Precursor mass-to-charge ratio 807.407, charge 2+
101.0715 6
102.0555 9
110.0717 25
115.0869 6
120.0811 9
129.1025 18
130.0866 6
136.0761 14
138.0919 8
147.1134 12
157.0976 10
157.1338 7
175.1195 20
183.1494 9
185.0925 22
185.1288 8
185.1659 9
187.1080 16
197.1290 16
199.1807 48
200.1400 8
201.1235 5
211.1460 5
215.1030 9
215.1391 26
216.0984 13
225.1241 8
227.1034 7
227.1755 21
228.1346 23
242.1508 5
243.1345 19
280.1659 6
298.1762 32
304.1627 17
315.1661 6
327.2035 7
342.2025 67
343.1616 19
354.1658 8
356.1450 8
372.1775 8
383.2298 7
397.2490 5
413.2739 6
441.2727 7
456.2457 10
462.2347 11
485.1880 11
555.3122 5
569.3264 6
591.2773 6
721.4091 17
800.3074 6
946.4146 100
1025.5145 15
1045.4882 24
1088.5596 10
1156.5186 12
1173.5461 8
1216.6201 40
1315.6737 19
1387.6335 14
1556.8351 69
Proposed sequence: ILDVQVPEEEWEK (99%)
Modified residues: none
Molecular formula: C73H112N16O25
Theoretical neutral mass: 1612.7985 Da
Intensity explained: 44%
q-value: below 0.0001
Protein's organism: Bacillus subtilis
Precursor neutral mass: 1612.799 Da
Fragment matches: {"946.4146": "y7", "342.2025": "b3", "199.1807": "a2", "1045.4882": "y8", "227.1755": "b2", "343.1616": "internal DVQ", "129.1025": "y1-H2O", "1387.6335": "y11", "147.1134": "y1", "1156.5186": "y9-NH3", "485.1880": "internal PEEE", "462.2347": "y3", "456.2457": "internal LDVQ", "102.0555": "immonium E", "1173.5461": "y9", "356.1450": "internal PEE", "441.2727": "b4", "327.2035": "internal VQV", "591.2773": "y4", "800.3074": "internal PEEEWE", "101.0715": "immonium Q", "413.2739": "a4", "130.0866": "y1-NH3", "569.3264": "b5"}

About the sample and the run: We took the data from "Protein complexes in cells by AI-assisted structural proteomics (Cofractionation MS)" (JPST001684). Source organism: Bacillus subtilis subsp. subtilis str. 168. Protease: trypsin. Acquisition was done on Q Exactive.